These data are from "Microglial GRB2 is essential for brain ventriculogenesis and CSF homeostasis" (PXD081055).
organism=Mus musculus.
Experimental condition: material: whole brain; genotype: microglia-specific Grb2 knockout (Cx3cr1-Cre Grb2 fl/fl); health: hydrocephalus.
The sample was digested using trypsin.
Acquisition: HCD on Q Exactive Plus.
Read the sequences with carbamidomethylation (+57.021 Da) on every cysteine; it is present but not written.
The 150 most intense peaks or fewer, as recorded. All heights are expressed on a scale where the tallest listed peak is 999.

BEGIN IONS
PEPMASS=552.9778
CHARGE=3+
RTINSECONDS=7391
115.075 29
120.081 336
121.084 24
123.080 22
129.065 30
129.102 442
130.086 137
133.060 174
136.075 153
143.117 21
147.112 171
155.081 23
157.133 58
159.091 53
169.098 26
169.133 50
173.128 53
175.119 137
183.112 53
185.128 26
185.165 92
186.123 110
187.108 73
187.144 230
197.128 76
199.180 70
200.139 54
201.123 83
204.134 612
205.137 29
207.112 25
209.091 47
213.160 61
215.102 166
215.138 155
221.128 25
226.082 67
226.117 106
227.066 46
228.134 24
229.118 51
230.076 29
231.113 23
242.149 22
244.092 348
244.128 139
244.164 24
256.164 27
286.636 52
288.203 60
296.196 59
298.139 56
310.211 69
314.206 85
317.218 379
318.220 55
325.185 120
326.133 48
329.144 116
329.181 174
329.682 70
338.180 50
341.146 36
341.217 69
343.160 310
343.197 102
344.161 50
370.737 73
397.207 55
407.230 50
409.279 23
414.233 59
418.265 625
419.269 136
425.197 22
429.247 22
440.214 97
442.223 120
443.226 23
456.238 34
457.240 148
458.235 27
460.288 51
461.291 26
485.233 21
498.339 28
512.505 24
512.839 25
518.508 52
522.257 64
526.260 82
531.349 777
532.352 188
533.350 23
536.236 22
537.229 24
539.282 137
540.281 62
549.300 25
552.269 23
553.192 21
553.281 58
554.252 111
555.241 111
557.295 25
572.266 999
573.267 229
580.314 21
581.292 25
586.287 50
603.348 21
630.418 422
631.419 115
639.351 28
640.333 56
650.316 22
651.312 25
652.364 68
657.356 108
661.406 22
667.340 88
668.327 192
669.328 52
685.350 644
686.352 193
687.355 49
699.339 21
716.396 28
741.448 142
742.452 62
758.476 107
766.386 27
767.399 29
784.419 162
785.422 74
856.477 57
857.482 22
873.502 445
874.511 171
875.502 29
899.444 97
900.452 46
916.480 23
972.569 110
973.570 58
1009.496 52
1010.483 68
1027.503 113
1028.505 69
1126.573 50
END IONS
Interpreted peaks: 147.112 y1; 204.134 y2; 317.218 y3; 418.265 y4; 531.349 y5; 630.418 y6; 758.476 y7; 873.502 y8; 972.569 y9; 244.128 b2; 343.197 b3; 457.240 b4; 572.266 b5; 286.636 b5^2; 685.350 b6; 784.419 b7; 899.444 b8; 1027.503 b9; 1126.573 b10; 129.102 y1-H2O; 130.086 y1-NH3; 186.123 y2-H2O; 187.108 y2-NH3; 201.123 y4-NH3^2; 741.448 y7-NH3; 370.737 y7-H2O^2; 856.477 y8-NH3; 226.117 b2-H2O; 325.185 b3-H2O; 440.214 b4-NH3; 555.241 b5-NH3; 667.340 b6-H2O; 668.327 b6-NH3; 767.399 b7-NH3; 1009.496 b9-H2O; 1010.483 b9-NH3; 429.247 a4; 657.356 a6; 185.165 int. IV-CO; 187.144 int. IT-CO; 197.128 int. IT-H2O; 200.139 int. QV-CO; 213.160 int. IV; 215.102 int. VD; 215.138 int. IT; 228.134 int. QV; 229.118 int. DI; 230.076 int. ND; 244.092 int. DQ; 296.196 int. VIT-H2O; 314.206 int. VIT; 329.144 int. VND; 341.217 int. QVI; 343.160 int. NDI; 205.137 y2 iso1; 318.220 y3 iso1; 344.161 int. NDI iso1; 419.269 y4 iso1; 532.352 y5 iso1; 573.267 b5 iso1; 631.419 y6 iso1; 669.328 b6-NH3 iso1; 686.352 b6 iso1; 687.355 b6 iso2; 742.452 y7-NH3 iso1; 785.422 b7 iso1; 857.482 y8-NH3 iso1; 874.511 y8 iso1; 900.452 b8 iso1; 973.570 y9 iso1; 1028.505 b9 iso1
Ranking:
* DKVNDIVDQVITIGK [0.99]
Monoisotopic mass: 1655.9094 Da; Precursor mass error: +1.3 ppm; Share of listed intensity explained: 75%; Backbone bonds with an ion: 13 of 14; Taxon: Mus musculus; Measured neutral mass: 1655.912 Da; Stretches of unproven order: D1-K2